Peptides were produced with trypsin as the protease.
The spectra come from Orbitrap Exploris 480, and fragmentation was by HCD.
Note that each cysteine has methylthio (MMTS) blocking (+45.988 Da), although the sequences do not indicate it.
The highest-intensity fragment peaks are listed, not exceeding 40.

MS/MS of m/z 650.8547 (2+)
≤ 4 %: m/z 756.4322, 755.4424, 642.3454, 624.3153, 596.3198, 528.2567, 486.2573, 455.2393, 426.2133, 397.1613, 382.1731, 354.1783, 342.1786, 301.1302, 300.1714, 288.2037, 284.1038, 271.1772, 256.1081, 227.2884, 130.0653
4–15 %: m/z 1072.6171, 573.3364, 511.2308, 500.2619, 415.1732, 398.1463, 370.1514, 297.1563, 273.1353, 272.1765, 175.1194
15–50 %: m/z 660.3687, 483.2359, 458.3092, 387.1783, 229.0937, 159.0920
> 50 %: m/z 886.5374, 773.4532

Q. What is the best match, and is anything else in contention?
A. GGNWILSDGLLR (confident, 99%)

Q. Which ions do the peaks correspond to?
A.
773.4532	y7
886.5374	y8
660.3687	y6
458.3092	y4
387.1783	a4
159.0920	Imm-W
229.0937	b3
415.1732	b4
175.1194	y1
511.2308	b5-NH3
1072.6171	y9
573.3364	y5
272.1765	int WI-CO
500.2619	a5
273.1353	int NW-CO
398.1463	b4-NH3
642.3454	precursor-NH3++
528.2567	b5
755.4424	y7-H2O
301.1302	int NW
397.1613	b4-H2O
624.3153	b6-NH3
271.1772	y2-NH3
288.2037	y2
300.1714	int WI
756.4322	y7-NH3

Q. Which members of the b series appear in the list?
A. b3, b4 and b5.

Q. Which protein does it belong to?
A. Mannosylglycoprotein endo-beta-mannosidase (EBM, Q75W54), residues 354 to 365 (other genes whose proteins hold it: 2).

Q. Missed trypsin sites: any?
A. Count: 0.